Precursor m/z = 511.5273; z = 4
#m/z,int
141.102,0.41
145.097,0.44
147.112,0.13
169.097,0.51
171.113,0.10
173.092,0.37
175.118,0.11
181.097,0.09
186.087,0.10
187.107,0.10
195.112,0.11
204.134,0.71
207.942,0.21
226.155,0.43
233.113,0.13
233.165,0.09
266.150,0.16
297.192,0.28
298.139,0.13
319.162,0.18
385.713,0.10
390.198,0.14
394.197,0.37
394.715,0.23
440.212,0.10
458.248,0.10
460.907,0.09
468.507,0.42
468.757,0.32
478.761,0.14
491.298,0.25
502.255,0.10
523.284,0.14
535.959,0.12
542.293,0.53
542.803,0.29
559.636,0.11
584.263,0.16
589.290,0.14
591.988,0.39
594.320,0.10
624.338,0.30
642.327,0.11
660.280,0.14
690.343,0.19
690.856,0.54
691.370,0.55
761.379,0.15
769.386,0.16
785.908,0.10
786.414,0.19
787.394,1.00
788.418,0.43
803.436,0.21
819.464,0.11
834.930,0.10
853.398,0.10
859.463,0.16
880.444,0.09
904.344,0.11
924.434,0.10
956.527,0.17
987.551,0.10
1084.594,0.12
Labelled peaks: y1 = 147.112 | y2 = 204.134 | y3 = 319.162 | y4 = 390.198 | y6 = 589.290 | y7 = 690.343 | y8 = 787.394 | y8^2+ = 394.197 | y9^2+ = 458.248 | y11^2+ = 542.293 | y13^2+ = 642.327 | y14^2+ = 690.856 | y14^3+ = 460.907 | y16^2+ = 803.436 | y16^3+ = 535.959 | y17^3+ = 559.636 | y18^3+ = 591.988 | y19^3+ = 624.338 | y19^4+ = 468.507 | b2 = 173.092 | y2-17 = 187.107 | y8-18 = 769.386 | a2 = 145.097 | PA-28 internal = 141.102 | PA internal = 169.097 | PP internal = 195.112 | PK internal = 226.155 | PPA internal = 266.150 | APK internal = 297.192 | PAE internal = 298.139 | PPAPK internal = 491.298 | PKPAE internal = 523.284 | PTAQAN[Deamidated] internal = 584.263 | PAEPAK internal = 594.320 | y19^4+ iso1 = 468.757
Peptide matches:
1) ATPPAPKPAEPAKPTAQAN[Deamidated]GK, 0.99
Molecular formula: C90H147N25O29
Protein match: Uncharacterized protein (RAM_00170, A0A9R0U4E8)
Position in protein: 147-167
Taxon: Amycolatopsis mediterranei
Residues the ladder does not order: A1-T2, P6-K7, A9-E10, P11-A12, A16-Q17

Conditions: The sample was taken from Amycolatopsis mediterranei S699. Recorded for this sample: material: cells. Digestion was done with trypsin. Note that the instrument was Q Exactive.